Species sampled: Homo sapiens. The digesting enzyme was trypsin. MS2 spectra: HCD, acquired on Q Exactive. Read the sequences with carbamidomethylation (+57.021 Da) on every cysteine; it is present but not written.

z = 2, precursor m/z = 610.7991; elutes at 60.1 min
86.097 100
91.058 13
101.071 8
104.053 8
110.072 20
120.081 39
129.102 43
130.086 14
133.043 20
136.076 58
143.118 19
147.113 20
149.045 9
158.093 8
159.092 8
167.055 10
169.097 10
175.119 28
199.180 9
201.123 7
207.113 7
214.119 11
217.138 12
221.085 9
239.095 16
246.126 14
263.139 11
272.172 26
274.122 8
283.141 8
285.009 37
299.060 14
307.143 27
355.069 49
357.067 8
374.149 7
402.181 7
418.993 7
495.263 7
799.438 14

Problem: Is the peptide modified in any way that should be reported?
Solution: Nope.

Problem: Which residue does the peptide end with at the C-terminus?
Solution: Lysine, K.

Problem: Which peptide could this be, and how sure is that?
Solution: VNCIQWICK 0.99

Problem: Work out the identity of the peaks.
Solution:
| m/z | ion |
|---|---|
| 86.097 | immonium L/I |
| 129.102 | y1-H2O |
| 307.143 | y2 |
| 133.043 | immonium C(cam) |
| 147.113 | y1 |
| 130.086 | y1-NH3 |
| 214.119 | b2 |
| 159.092 | immonium W |
| 101.071 | immonium Q |
| 402.181 | internal CIQ |
| 374.149 | b3 |

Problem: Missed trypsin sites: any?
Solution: No site was missed.

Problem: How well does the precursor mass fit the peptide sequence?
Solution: The deviation from the calculated m/z of 610.7994 is -0.4 ppm.